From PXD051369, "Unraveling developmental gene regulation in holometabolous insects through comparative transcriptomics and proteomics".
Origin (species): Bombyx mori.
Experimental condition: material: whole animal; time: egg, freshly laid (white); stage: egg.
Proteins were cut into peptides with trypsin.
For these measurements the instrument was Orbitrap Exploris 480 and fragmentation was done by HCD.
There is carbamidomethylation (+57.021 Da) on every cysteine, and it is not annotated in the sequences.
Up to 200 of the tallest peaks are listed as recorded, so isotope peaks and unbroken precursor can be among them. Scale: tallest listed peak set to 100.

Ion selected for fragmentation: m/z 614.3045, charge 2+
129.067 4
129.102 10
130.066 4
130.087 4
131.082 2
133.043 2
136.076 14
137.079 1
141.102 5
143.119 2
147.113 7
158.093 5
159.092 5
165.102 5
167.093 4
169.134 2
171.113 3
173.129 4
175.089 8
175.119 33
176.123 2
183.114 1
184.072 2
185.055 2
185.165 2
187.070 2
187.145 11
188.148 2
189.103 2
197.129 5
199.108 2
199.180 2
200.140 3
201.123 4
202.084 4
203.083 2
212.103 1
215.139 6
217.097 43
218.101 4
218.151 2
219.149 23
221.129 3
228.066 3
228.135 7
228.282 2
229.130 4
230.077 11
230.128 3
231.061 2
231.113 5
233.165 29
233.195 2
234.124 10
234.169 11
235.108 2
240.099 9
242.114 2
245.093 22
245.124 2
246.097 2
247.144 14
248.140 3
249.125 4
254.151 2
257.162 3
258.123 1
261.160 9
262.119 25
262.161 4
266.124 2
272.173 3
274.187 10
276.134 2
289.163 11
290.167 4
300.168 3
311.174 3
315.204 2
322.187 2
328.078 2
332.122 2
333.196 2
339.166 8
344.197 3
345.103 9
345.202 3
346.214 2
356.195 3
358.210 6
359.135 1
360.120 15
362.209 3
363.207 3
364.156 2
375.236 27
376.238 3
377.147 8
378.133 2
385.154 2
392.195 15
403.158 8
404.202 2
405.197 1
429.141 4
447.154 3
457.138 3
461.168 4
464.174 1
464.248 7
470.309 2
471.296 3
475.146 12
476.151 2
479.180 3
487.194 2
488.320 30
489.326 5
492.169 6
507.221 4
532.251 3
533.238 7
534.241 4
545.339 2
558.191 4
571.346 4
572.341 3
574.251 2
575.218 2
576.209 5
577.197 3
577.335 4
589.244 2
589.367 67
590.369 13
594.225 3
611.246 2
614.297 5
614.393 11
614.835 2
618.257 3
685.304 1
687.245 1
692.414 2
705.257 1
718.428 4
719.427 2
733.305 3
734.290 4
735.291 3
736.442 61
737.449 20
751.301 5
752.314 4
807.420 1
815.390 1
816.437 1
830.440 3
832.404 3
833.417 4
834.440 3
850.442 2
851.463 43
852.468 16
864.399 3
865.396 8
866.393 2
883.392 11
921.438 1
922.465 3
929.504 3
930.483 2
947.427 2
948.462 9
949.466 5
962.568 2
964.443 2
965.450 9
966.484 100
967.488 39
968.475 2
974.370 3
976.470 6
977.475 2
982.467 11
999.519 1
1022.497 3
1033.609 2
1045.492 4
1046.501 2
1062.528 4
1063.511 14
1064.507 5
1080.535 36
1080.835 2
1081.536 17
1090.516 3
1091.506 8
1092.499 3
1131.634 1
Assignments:
158.09 y1-NH3
173.13 internal TV-CO
175.12 y1
176.12 y1+i
183.11 internal TV-H2O
187.15 internal TL-CO
188.15 internal TL-CO+i
197.13 internal TL-H2O
201.12 internal TV
202.08 internal ND-CO
215.14 internal TL
221.13 internal FT-CO
230.08 internal ND
231.06 internal DD
231.11 internal FT-H2O
234.12 a2
245.09 b2-NH3
246.10 b2-NH3+i
249.13 internal FT
257.16 y2-NH3
262.12 b2
274.19 y2
344.20 internal FTL-H2O
345.10 internal NDD
358.21 y3-NH3
359.14 b3-H2O
360.12 b3-NH3
362.21 internal FTL
375.24 y3
376.24 y3+i
377.15 b3
378.13 internal DDF
470.31 y4-H2O
471.30 y4-NH3
475.15 b4-NH3
476.15 b4-NH3+i
479.18 internal DDFT
488.32 y4
489.33 y4+i
492.17 b4
532.25 y9-NH3(2+)
572.34 y5-NH3
589.37 y5
590.37 y5+i
718.43 y6-H2O
719.43 y6-H2O+i
736.44 y6
737.45 y6+i
834.44 y7-NH3
851.46 y7
852.47 y7+i
966.48 y8
967.49 y8+i
1062.53 y9-H2O
1063.51 y9-NH3
1064.51 y9-NH3+i
1080.54 y9
1081.54 y9+i
Best candidate: FNDDFTLTVR - 0.99
Mods: none; Molecular formula: C55H82N14O18; Error: +1.1 ppm; Share of listed intensity explained: 56%; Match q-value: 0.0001; Source protein: Apolipophorin protein (I, G1UIS8); Protein's organism: Bombyx mori; Neutral mass: 1226.594 Da; Order not fixed by the main ion series: none